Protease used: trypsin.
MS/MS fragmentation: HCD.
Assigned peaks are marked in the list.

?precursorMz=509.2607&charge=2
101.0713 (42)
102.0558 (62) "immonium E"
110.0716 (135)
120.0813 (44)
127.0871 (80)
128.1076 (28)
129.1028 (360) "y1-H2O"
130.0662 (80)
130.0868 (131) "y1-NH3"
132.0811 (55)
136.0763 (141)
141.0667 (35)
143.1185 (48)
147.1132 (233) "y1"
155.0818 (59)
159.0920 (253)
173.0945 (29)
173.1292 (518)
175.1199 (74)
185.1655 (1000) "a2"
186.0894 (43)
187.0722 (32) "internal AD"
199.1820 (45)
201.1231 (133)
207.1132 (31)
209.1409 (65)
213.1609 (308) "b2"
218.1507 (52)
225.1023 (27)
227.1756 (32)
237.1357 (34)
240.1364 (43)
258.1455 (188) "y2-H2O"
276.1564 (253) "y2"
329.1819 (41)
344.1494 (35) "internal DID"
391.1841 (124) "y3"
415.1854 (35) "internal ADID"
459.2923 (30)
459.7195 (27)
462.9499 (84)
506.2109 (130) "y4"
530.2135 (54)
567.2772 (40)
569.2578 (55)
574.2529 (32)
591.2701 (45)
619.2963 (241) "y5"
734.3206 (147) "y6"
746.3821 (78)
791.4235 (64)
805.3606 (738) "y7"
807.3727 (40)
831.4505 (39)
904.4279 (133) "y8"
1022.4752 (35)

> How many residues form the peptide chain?
Number of residues: 9.

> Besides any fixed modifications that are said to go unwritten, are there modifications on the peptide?
No, none.

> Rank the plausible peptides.
LVADIDDEK
Confidence: 99%

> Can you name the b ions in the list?
b2.

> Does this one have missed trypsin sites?
Missed sites: 0.

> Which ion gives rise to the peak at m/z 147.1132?
m/z 147.1132 is due to y1, that is, the last residue (K), charge 1+.

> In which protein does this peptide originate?
Large ribosomal subunit protein uL24m (MRPL40, P36534), residues 133 to 141.